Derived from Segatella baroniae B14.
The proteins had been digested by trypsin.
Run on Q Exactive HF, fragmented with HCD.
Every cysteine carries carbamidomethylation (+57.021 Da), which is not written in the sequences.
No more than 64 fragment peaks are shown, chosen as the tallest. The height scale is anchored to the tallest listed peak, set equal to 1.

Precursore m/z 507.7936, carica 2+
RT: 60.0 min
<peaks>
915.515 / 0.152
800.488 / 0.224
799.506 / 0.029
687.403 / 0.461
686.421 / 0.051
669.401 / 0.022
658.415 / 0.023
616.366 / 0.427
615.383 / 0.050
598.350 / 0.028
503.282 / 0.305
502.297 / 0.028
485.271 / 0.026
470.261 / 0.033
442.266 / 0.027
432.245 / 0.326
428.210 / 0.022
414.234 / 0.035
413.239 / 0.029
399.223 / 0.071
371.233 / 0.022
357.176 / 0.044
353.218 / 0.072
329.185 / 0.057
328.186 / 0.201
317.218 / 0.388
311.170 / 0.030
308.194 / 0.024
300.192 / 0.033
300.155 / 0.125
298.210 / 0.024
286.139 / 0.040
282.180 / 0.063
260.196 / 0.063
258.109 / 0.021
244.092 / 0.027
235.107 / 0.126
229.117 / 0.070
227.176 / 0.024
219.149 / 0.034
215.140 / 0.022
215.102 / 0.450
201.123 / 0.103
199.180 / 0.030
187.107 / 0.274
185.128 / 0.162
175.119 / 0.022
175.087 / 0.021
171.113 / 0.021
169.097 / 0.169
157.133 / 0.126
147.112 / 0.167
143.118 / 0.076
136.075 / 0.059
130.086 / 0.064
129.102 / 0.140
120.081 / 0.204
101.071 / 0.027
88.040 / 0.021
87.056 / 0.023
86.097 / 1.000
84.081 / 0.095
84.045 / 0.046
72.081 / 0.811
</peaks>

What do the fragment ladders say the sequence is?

Since the precursor at m/z 507.7936 has charge 2+, its neutral mass is 1013.573 Da.

Here is the y series, read from the C-terminus and starting from water plus a proton (19.018):
y1 147.112: +128.094 = K
y2 260.196: +113.084 = L/I
y3 317.218: +57.022 = G
y4 432.245: +115.027 = a mass that would fit D
y5 503.282: +71.037 = A
y6 616.366: +113.084 = L/I
y7 687.403: +71.037 = A
y8 800.488: +113.085 = L/I
y9 915.515: +115.027 = D
Whole peptide (MH+) minus the last y ion: 99.06 = V

Starting from a proton (1.007), the b series reads from the N-terminus:
b2 215.102: +214.095 = a gap that may be D + V (this step gives no order)
b3 328.186: +113.084 = L/I
b4 399.223: +71.037 = A

These singly charged ions give only part of the sequence: VDLALA{115.027}GLK. L is written for L/I.

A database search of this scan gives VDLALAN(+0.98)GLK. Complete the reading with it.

N(+0.98) accounts for the 115.027 gap (calc. 115.027).
The whole peptide comes to 1013.576 Da, against 1013.573 measured.

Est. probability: 0.99
Marked peaks:
* 72.081 = Imm-V
* 84.081 = Imm-K-NH3
* 86.097 = Imm-L/I
* 88.040 = Imm-D
* 129.102 = y1-H2O
* 130.086 = y1-NH3
* 143.118 = GL-CO internal
* 147.112 = y1
* 157.133 = LA-CO internal
* 171.113 = GL internal
* 185.128 = LA internal
* 187.107 = a2
* 201.123 = DL-CO internal
* 215.102 = b2
* 229.117 = DL internal
* 244.092 = AN(+0.98)G internal
* 260.196 = y2
* 286.139 = N(+0.98)GL internal
* 298.210 = LAL internal
* 300.155 = DLA internal
* 300.192 = a3
* 317.218 = y3
* 328.186 = b3
* 357.176 = LAN(+0.98)G internal
* 399.223 = b4
* 413.239 = DLAL internal
* 414.234 = y4-H2O
* 432.245 = y4
* 503.282 = y5
* 616.366 = y6
* 687.403 = y7
* 800.488 = y8
* 915.515 = y9